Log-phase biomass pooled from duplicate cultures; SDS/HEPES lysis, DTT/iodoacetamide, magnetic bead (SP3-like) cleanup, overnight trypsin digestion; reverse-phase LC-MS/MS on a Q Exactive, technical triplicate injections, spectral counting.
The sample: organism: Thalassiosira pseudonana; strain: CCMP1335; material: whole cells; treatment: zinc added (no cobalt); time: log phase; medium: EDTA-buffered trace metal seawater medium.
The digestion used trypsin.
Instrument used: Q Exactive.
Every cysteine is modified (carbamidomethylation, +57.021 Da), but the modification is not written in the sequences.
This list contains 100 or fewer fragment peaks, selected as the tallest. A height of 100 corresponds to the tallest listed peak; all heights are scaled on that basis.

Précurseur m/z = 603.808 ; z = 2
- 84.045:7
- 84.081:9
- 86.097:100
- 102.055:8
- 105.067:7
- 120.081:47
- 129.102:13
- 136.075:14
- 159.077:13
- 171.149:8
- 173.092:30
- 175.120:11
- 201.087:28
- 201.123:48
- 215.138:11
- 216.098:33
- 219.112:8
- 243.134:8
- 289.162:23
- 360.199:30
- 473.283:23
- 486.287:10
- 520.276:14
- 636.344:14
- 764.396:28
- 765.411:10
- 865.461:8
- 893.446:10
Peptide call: EALEQYLAGGR (confidence 0.99)
Elemental formula: C52H83N15O18 | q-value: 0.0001 | Residues whose order the peaks leave open: E1-A2, E4-Q5
Ion assignments: 84.045: imm E-H2O, 86.097: imm L/I, 102.055: a1, 136.075: imm Y, 173.092: a2, 175.120: y1, 201.087: b2, 215.138: int. LE-CO, 243.134: int. LE, 289.162: y3, 360.199: y4, 473.283: y5, 636.344: y6, 893.446: y8